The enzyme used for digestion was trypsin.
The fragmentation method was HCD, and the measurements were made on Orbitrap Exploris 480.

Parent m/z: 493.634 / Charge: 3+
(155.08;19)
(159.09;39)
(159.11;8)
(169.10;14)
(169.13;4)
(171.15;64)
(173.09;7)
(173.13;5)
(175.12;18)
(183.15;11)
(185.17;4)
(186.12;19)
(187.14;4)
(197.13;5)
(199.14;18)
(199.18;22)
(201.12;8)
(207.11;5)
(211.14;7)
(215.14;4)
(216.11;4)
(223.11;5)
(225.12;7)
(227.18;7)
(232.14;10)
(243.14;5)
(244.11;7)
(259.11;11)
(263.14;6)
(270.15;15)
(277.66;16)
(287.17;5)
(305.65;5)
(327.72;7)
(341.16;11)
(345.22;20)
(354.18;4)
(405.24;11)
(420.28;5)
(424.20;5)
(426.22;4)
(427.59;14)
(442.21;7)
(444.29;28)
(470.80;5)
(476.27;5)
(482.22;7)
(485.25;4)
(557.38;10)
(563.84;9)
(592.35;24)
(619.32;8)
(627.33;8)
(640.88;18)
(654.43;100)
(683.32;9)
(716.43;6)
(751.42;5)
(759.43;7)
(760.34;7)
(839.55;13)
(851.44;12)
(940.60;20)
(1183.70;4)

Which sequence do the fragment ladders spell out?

Precursor neutral mass is 1477.880 Da (m/z 493.634, charge state 3+).

Starting from water plus a proton (19.018), the y series reads from the C-terminus:
y1 175.12: +156.10 = R
y2 232.14: +57.02 = G
y3 345.22: +113.08 = L/I
y4 444.29: +99.07 = V
y5 557.38: +113.09 = L/I
y6 654.43: +97.05 = P
y7 839.55: +185.12 = K(+57.02)
y8 940.60: +101.05 = T
y10 1183.70: +243.10 = a gap that fits D + Q, or E + N, or G + W (order open)
Spacing between the final y ion and MH+: 295.19 = a stretch that the mass alone does not identify

Partial sequence: (295.19 Da)(243.10 Da)TK[+57.0215]PLVLGR. Each L may be isoleucine.

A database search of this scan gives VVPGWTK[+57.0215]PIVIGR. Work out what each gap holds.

- VVP: calculated 295.190, observed 295.19
- GW: calculated 243.101, observed 243.10
Calculated mass 1477.877 Da; observed 1477.880 Da.

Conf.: very likely, 90%
Ion assignments: 175.12 is y1, 232.14 is y2, 345.22 is y3, 444.29 is y4, 557.38 is y5, 654.43 is y6, 327.72 is y6(2+), 839.55 is y7, 420.28 is y7(2+), 940.60 is y8, 470.80 is y8(2+), 563.84 is y9(2+), 1183.70 is y10, 592.35 is y10(2+), 640.88 is y11(2+), 427.59 is y11(3+), 199.14 is b2, 171.15 is a2, 155.08 is int. PG, 169.13 is int. VP-CO, 183.15 is int. PI-CO, 197.13 is int. VP, 211.14 is int. PI, 216.11 is int. GW-CO, 244.11 is int. GW, 287.17 is int. TK[+57.0215], 341.16 is int. PGW, 442.21 is int. PGWT, 627.33 is int. PGWTK[+57.0215], 159.09 is imm. W